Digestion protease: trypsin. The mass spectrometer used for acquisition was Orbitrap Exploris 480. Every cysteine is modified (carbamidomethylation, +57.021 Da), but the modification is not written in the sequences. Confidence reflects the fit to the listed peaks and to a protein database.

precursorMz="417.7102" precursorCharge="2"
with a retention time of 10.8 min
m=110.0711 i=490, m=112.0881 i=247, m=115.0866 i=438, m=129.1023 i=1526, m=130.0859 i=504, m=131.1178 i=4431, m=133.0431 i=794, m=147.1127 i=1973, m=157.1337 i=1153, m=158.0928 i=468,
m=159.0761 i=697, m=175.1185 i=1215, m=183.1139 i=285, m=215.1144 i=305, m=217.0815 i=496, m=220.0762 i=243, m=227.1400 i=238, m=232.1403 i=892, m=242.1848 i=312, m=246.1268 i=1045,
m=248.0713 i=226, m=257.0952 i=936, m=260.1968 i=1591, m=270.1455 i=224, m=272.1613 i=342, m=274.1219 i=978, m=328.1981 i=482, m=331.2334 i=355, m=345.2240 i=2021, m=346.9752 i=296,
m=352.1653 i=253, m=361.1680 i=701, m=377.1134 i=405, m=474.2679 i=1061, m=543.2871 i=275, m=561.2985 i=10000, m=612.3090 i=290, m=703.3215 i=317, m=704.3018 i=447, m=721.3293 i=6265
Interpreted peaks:
| m/z | ion |
|---|---|
| 175.1185 | y1 +R |
| 232.1403 | y2 +G |
| 345.2240 | y3 +I |
| 474.2679 | y4 +E |
| 561.2985 | y5 +S |
| 721.3293 | y6 +C |
| 361.1680 | y6++ |
| 274.1219 | b2 +LC |
| 158.0928 | y1-NH3 |
| 215.1144 | y2-NH3 |
| 328.1981 | y3-NH3 |
| 543.2871 | y5-H2O |
| 703.3215 | y6-H2O |
| 704.3018 | y6-NH3 |
| 352.1653 | y6-H2O++ |
| 246.1268 | a2 |
| 217.0815 | int SE |
| 220.0762 | int CS-CO |
| 248.0713 | int CS |
| 377.1134 | int CSE |
| 112.0881 | imm R-NH3 |
| 133.0431 | imm C(cam) |
Sequence: LCSEIGR
Estimated confidence: firm
Not ruled out: none found
PTMs: only the fixed ones | Monoisotopic mass: 833.4065 Da